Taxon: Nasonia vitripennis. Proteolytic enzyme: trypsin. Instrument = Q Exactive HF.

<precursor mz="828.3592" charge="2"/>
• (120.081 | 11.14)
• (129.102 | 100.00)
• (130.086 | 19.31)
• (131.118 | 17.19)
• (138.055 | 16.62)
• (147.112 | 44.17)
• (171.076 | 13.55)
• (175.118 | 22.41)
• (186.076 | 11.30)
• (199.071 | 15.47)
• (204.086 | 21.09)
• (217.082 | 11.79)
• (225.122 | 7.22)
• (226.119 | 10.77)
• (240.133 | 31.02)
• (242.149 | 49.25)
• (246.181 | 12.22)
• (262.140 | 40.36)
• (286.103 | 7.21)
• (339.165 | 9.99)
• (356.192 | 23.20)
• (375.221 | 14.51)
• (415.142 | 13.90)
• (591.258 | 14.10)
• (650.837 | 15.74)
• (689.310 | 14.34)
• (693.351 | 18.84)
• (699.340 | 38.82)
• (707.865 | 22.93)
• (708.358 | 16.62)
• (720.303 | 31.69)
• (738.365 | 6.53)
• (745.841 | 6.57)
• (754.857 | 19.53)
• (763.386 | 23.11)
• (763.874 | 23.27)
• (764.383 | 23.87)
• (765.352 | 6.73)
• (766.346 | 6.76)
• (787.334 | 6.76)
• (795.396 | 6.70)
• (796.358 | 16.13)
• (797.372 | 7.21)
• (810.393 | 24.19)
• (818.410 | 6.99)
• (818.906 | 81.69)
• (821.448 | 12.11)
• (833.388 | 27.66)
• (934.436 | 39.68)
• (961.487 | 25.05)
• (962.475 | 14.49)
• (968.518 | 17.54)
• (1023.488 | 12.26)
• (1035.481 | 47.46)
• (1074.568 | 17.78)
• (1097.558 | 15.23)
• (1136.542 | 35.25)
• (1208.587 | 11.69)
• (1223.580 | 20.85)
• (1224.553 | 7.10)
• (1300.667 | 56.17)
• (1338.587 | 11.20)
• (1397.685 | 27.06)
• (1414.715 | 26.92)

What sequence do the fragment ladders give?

Precursor m/z = 828.3592, charge = 2+, neutral mass = 1654.704 Da.

y series, read from the C-terminus, beginning at water plus a proton (19.018):
y1 147.112: +128.094 = K
y2 246.181: +99.069 = V
y(n) 591.258: +345.077 = a gap of unknown composition
y(n) 720.303: +129.045 = E
y(n) 833.388: +113.085 = L/I
y(n) 934.436: +101.048 = T
y(n) 1035.481: +101.045 = T
y(n) 1338.587: +303.106 = a gap of unknown composition
Remaining mass between the last y ion and MH+: 317.12 = a gap, perhaps M + W

Sequence with mass gaps: [317.12 Da][303.106 Da]TTLE[345.077 Da]VK. Mass does not tell L from I, so L stands for either.

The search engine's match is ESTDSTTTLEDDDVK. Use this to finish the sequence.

EST weighs 317.122, for the gap of 317.12.
DST weighs 303.107, for the gap of 303.106.
DDD weighs 345.081, for the gap of 345.077.
Whole peptide: calculated 1654.706 Da, measured 1654.704.

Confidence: 0.99
Interpreted peaks: {"y1-H2O": 129.102, "y1-NH3": 130.086, "y1": 147.112, "b2-H2O": 199.071, "b2": 217.082, "y2": 246.181, "b4-H2O": 415.142, "y5": 591.258, "y6": 720.303, "y7": 833.388, "y8": 934.436, "y9": 1035.481, "y12": 1338.587}